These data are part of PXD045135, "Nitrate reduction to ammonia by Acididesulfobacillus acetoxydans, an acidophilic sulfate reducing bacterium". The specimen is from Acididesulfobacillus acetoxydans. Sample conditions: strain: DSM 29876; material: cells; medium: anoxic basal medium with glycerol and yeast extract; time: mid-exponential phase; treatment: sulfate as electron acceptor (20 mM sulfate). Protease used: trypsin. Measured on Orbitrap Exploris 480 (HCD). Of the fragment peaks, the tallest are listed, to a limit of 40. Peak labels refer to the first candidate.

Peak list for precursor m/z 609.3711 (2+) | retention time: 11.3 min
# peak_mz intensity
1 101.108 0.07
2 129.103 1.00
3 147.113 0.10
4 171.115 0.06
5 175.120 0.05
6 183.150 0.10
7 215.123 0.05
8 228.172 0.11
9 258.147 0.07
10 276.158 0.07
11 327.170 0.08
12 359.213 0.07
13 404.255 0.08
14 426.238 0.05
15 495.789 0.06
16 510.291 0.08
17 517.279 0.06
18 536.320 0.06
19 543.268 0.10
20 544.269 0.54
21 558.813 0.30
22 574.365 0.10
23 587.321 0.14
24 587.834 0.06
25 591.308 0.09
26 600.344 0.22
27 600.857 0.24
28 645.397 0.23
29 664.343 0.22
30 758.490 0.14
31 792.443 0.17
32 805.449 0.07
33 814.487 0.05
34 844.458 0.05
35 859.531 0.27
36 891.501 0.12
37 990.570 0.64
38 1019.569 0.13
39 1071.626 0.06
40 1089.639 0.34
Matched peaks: 147.113: y1; 276.158: y2; 404.255: y3; 574.365: y5; 645.397: y6; 859.531: y8; 990.570: y9; 495.789: y9++; 1089.639: y10; 228.172: b2; 359.213: b3; 814.487: b8; 1071.626: b10; 536.320: b10++; 129.103: y1-H2O; 258.147: y2-H2O; 101.108: a1; 600.857: parent-NH3++; 171.115: internal GL
Suggested sequence: KVMTIAGLKEK
Assignment confidence: 0.99
Modifications: none; Error: +5.2 ppm; Intensity explained: 57%; Bond coverage: 8 of 10; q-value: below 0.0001; From protein: 3-methyl-2-oxobutanoate hydroxymethyltransferase (panB, A0A8S0VW86); Position in protein: 12-22; Order not fixed by the main ion series: T4-I5, G7-L8
Probable second peptide in the scan: TPGAVKFTGPSR [z=2] - 175.120: y1; 327.170: b4; 426.238: b5; 517.279: y5; 664.343: y6; 792.443: y7; 1019.569: y10